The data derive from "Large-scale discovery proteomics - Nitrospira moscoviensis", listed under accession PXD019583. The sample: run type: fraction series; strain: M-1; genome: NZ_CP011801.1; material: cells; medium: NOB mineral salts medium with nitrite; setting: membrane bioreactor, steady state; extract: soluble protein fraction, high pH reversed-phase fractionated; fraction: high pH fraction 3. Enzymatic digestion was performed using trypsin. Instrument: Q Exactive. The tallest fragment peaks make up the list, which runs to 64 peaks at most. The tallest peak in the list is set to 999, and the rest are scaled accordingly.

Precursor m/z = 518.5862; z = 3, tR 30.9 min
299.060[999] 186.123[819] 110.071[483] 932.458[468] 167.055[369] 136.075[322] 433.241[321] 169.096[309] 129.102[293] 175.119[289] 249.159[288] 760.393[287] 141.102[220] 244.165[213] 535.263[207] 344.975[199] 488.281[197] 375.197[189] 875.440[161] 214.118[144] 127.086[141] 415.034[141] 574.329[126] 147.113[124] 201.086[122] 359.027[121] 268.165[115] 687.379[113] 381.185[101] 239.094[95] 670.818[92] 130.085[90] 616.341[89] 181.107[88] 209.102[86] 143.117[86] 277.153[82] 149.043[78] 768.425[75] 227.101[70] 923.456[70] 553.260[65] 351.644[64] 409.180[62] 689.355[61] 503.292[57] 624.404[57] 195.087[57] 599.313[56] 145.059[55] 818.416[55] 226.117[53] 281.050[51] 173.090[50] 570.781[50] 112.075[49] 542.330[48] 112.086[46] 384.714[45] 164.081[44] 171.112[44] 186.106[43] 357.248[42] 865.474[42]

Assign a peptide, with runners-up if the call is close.
NVAEAHGGMAQLAER
Chance of being right: 99%

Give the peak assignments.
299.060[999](?) 186.123[819](a2) 110.071[483](imm. H) 932.458[468](y9) 167.055[369](?) 136.075[322](?) 433.241[321](?) 169.096[309](?) 129.102[293](?) 175.119[289](y1) 249.159[288](?) 760.393[287](?) 141.102[220](?) 244.165[213](?) 535.263[207](y10^2) 344.975[199](?) 488.281[197](y4) 375.197[189](y3) 875.440[161](y8) 214.118[144](b2) 127.086[141](?) 415.034[141](?) 574.329[126](?) 147.113[124](?) 201.086[122](?) 359.027[121](?) 268.165[115](?) 687.379[113](y6) 381.185[101](?) 239.094[95](?) 670.818[92](y13^2) 130.085[90](?) 616.341[89](y5) 181.107[88](?) 209.102[86](?) 143.117[86](?) 277.153[82](?) 149.043[78](?) 768.425[75](?) 227.101[70](?) 923.456[70](?) 553.260[65](?) 351.644[64](?) 409.180[62](int(AEAH)) 689.355[61](?) 503.292[57](?) 624.404[57](?) 195.087[57](?) 599.313[56](y5-NH3) 145.059[55](?) 818.416[55](y7) 226.117[53](?) 281.050[51](?) 173.090[50](?) 570.781[50](y11^2) 112.075[49](?) 542.330[48](?) 112.086[46](imm. R-NH3) 384.714[45](?) 164.081[44](?) 171.112[44](?) 186.106[43](?) 357.248[42](?) 865.474[42](?)

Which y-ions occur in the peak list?
y1, y3, y4, y5, y6, y7, y8, y9, y10, y11 and y13.

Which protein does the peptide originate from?
Addiction module antidote protein (NITMOv2_0923, A0A0K2G9T5), residues 43 to 57.

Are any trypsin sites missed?
No.

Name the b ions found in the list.
b2.